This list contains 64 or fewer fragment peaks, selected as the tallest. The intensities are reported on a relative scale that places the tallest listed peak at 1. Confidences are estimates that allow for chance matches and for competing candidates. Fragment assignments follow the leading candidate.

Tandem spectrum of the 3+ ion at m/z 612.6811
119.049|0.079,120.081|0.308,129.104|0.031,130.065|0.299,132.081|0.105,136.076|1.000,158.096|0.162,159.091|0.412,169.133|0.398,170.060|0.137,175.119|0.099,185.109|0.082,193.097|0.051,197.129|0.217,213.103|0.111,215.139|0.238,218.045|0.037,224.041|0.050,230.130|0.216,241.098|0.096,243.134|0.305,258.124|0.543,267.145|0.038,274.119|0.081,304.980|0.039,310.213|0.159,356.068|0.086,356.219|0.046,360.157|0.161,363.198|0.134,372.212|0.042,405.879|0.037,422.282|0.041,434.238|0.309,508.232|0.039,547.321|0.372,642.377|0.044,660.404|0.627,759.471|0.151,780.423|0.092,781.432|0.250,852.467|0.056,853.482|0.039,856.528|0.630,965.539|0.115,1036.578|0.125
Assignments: 136.076 (immonium Y), 856.528 (y8), 660.404 (y6), 169.133 (internal PV-CO), 547.321 (y5), 434.238 (y4), 120.081 (immonium F), 243.134 (b2), 215.139 (a2), 197.129 (internal PV), 310.213 (internal PVL), 759.471 (y7), 363.198 (y3), 175.119 (y1), 356.219 (b3)
ID: LEIFSGLGYPVLLATSR
Conf.: confident
Other contenders: none
Mods: none | Molecular formula: C86H138N20O24 | Precursor error: +1.2 ppm | Explained intensity: 57% | Cleavages seen: 9 of 16 | Protein's organism: Bacillus subtilis

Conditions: The sample was prepared from Bacillus subtilis subsp. subtilis str. 168. Experimental condition: strain: 168. Cleaved with trypsin. The peptides were measured on Q Exactive.